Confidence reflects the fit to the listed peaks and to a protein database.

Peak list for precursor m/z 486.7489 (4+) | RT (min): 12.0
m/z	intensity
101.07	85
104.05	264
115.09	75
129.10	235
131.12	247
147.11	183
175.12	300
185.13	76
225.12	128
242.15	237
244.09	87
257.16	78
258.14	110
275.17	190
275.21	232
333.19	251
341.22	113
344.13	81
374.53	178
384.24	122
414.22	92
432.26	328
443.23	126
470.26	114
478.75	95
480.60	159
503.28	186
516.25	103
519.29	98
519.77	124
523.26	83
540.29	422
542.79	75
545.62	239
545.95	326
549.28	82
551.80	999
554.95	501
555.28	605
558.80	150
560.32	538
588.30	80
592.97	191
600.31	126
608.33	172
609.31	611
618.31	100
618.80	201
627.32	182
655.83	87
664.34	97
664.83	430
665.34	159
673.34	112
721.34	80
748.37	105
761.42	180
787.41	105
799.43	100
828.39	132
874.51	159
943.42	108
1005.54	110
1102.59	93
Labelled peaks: 175.12 y1, 333.19 y3, 432.26 y4, 560.32 y6, 748.37 y8, 414.22 b8++, 519.77 b10++, 627.32 b13++, 673.34 y7-H2O, 618.31 b13-H2O++, 618.80 b13-NH3++, 242.15 internal-AVA, 244.09 internal-GDA, 258.14 internal-VAS, 104.05 imm(M)
Proposed peptides:
1. RLKEGDAGPNTGGMGAVASR (probable)
Modifications: none | Calculated mass: 1942.9643 Da | Source protein: Phosphoribosylamine--glycine ligase (purD, B2UN65) | Taxon: Akkermansia muciniphila | Observed mass: 1942.966 Da | Order not fixed by the main ion series: R1-G8, P9-N10, T11-G12, G15-A16, A18-S19

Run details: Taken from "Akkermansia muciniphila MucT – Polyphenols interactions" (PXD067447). The biological source of the sample is Akkermansia muciniphila ATCC BAA-835. Recorded for this sample: strain: MucT (ATCC BAA-835); material: cells; medium: basal medium; treatment: vehicle control; time: 21 h. The protease here was trypsin. For these measurements the instrument was Orbitrap Exploris 480 and fragmentation was done by HCD.